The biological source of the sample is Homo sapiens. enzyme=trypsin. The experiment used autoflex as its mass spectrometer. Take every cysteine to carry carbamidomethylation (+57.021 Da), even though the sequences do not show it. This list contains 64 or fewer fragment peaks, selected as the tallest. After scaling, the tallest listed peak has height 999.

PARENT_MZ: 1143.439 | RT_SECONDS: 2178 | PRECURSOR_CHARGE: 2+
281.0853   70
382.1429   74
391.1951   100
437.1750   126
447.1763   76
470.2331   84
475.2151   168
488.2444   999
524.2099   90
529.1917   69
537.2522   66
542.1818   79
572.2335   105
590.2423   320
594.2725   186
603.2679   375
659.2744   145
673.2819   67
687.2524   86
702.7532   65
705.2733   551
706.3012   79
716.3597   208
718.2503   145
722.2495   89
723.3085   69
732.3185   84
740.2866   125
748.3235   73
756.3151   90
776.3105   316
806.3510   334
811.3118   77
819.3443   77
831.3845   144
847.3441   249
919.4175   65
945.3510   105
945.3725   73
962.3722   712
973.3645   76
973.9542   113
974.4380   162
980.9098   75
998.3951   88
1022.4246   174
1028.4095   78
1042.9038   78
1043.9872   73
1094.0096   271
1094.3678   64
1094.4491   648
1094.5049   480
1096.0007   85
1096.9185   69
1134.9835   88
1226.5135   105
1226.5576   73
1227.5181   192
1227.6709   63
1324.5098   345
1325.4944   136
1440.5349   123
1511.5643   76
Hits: {"PFTEDDAADPNDS[Phospho]DIDPESR": "99%"}
Molecular formula: C90H133N24O44P | Explained intensity: 52% | Bonds covered: 12 of 19 | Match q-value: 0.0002 | Source protein: Phospholipid-transporting ATPase ABCA1 (ABCA1, O95477) | Order taken from the database: P1-E4, P10-D12, E18-R20
Explained peaks: 391.20 = y3, 470.23 = y4-18, 475.22 = b4, 488.24 = y4, 572.23 = b5-18, 590.24 = b5, 603.27 = y5, 687.25 = b6-18, 705.27 = b6, 716.36 = y6, 776.31 = b7, 831.38 = y7, 847.34 = b8, 962.37 = b9, 998.40 = y8, 1094.45 = parent-98(2+), 1226.51 = y11-98, 1324.51 = y11